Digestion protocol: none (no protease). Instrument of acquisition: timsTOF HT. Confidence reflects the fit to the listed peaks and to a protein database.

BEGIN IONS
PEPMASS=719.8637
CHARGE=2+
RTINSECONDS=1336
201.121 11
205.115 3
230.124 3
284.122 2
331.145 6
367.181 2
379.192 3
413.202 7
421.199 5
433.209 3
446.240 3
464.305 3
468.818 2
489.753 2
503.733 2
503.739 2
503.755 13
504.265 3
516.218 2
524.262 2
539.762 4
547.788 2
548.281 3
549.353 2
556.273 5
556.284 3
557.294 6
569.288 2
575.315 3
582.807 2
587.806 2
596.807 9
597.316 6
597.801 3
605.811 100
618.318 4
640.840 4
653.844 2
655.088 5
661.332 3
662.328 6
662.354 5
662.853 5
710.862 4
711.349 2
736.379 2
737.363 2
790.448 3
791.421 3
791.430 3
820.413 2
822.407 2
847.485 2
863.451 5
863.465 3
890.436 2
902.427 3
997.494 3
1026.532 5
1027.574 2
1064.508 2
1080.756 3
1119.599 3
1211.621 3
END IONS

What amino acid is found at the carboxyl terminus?
Valine, written V.

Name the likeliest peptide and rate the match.
DIPSYKWKTDSV
Conf.: high, 99%

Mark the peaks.
y2 at 205.115, y4 at 421.199, y7 at 863.465, y8 at 1026.532, y10^2 at 605.811, y11^2 at 662.354, b4 at 413.202, b7 at 890.436, b9 at 1119.599, b11^2 at 661.332, y9-18^2 at 548.281, y10-18^2 at 596.807, y11-17^2 at 653.844, a2 at 201.121, prec-18^2 at 710.862, prec-17^2 at 711.349, internal-PSYKW at 662.328, y11^2 13C at 662.853

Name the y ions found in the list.
y2, y4, y7, y8, y10 and y11.

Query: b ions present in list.
b4, b7, b9 and b11.

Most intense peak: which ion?
m/z 605.811 is assigned as y10^2, that is, the last 10 residues (PSYKWKTDSV), charge 2+.